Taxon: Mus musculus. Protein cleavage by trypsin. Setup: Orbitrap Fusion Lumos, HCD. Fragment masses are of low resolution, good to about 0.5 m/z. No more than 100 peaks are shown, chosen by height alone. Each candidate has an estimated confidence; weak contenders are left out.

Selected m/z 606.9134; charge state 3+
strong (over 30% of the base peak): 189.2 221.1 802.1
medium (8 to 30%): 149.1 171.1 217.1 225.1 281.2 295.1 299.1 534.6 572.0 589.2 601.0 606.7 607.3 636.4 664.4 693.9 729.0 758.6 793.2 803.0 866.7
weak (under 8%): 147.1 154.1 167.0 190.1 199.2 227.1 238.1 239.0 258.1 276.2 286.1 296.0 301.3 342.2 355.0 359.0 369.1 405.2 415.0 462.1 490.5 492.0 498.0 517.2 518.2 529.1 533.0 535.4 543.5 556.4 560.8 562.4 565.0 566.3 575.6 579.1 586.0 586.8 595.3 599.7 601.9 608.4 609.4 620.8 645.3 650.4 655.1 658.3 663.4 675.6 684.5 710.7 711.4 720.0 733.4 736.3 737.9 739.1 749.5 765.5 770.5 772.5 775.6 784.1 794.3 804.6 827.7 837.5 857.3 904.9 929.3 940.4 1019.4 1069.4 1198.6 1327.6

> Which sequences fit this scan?
SESEDGEREHEEEEK
Posterior probability: 99%
Could also be: none found

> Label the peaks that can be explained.
147.1  y1
663.4  y5
929.3  y7
543.5  y8^2
636.4  y10^2
693.9  y11^2
758.6  y12^2
802.1  y13^2
866.7  y14^2
217.1  b2
772.5  b13^2
258.1  y2-H2O
189.2  a2
793.2  y13-H2O^2 or y13-NH3^2
601.0  parent-H2O^3

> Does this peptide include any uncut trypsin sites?
1 missed, following R8.

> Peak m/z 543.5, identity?
The identity of the m/z 543.5 peak is y8^2: the last 8 residues (REHEEEEK), charge 2+.